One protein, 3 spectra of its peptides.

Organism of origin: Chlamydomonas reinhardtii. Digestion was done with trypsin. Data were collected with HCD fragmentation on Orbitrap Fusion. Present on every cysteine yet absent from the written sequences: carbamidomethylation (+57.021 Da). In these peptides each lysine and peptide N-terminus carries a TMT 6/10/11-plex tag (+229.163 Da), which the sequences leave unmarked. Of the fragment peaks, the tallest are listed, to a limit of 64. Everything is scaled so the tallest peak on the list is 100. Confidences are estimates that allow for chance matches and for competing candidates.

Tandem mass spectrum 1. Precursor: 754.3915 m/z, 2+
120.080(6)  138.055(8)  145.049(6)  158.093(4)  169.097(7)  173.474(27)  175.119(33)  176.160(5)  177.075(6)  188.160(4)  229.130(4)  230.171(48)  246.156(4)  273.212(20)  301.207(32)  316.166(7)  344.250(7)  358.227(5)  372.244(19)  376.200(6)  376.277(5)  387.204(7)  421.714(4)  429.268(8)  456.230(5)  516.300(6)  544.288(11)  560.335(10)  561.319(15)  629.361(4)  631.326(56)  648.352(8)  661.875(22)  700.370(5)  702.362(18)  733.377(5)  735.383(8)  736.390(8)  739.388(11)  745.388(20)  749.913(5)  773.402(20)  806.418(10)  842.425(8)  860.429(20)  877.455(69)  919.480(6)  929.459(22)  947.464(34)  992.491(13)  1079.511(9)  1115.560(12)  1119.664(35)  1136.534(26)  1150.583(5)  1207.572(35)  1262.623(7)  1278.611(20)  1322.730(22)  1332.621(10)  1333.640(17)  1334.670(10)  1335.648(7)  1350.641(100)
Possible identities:
#1 AAGSDAASSPAFAR (very high)
Annotated peaks: 120.080: imm(F); 158.093: y1-NH3; 169.097: int. PA; 175.119: y1; 229.130: y2-NH3; 230.171: cleaved tag; 246.156: y2; 273.212: a1; 301.207: b1; 316.166: int. PAF; 344.250: a2; 372.244: b2; 376.200: y3-NH3; 387.204: int. PAFA; 429.268: b3; 516.300: b4; 544.288: y5-NH3; 561.319: y5; 631.326: b5; 648.352: y6; 702.362: b6; 735.383: y7; 745.388: prec-H2O(2+); 773.402: b7; 806.418: y8; 842.425: b8-H2O; 860.429: b8; 877.455: y9; 929.459: b9-H2O; 947.464: b9; 992.491: y10; 1079.511: y11; 1115.560: b11; 1136.534: y12; 1207.572: y13; 1262.623: b12

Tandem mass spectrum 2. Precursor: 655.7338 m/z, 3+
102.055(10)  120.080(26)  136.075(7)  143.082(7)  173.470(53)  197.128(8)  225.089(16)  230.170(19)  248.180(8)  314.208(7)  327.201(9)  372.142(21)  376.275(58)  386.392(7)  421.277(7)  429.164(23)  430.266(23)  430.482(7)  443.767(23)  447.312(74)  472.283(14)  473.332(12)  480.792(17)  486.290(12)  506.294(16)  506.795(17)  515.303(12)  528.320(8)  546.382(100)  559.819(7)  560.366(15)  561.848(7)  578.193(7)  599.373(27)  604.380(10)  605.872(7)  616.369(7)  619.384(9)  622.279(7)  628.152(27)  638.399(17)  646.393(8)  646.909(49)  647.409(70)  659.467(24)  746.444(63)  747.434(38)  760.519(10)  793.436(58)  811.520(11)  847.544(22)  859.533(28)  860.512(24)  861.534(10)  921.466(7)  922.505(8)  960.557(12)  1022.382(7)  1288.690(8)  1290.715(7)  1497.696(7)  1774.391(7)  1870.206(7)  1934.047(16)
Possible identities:
#1 LNAAFLTSASTIVAK (very high)
Annotated peaks: 120.080: imm(F); 230.170: cleaved tag; 314.208: int. TIV; 376.275: y1; 447.312: y2; 546.382: y3; 599.373: b4; 659.467: y4; 746.444: b5; 760.519: y5; 847.544: y6; 859.533: b6; 960.557: b7; 1288.690: b11-H2O

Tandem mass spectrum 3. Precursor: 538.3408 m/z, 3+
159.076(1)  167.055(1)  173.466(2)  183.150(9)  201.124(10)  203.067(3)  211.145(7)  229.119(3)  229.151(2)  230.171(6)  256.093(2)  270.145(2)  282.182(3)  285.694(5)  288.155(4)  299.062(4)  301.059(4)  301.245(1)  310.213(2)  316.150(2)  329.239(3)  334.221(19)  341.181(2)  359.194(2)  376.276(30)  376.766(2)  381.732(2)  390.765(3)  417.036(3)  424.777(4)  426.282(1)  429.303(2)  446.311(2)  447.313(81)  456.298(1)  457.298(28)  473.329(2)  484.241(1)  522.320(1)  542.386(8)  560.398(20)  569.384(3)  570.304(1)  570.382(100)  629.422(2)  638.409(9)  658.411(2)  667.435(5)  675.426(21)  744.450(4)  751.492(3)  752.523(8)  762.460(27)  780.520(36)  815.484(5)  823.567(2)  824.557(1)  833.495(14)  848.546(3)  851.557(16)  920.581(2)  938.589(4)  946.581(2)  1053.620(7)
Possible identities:
#1 VQLPIASDLAK (very high)
Annotated peaks: 159.076: int. AS; 183.150: int. LP-CO; 201.124: int. DL-CO; 203.067: int. SD; 211.145: int. LP; 229.119: int. DL; 230.171: cleaved tag; 282.182: int. PIA; 301.245: a1; 316.150: int. SDL; 329.239: b1; 376.276: y1; 381.732: y5(2+); 429.303: a2; 447.313: y2; 457.298: b2; 484.241: int. PIASD; 522.320: y8(2+); 542.386: a3; 560.398: y3; 570.382: b3; 667.435: b4; 675.426: y4; 744.450: y5-H2O; 752.523: a5; 762.460: y5; 780.520: b5; 815.484: y6-H2O; 823.567: a6; 833.495: y6; 851.557: b6; 920.581: b7-H2O; 938.589: b7; 946.581: y7; 1053.620: b8

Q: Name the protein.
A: Uncharacterized protein (CHLRE_18g750047v5, A0A2K3CNK7).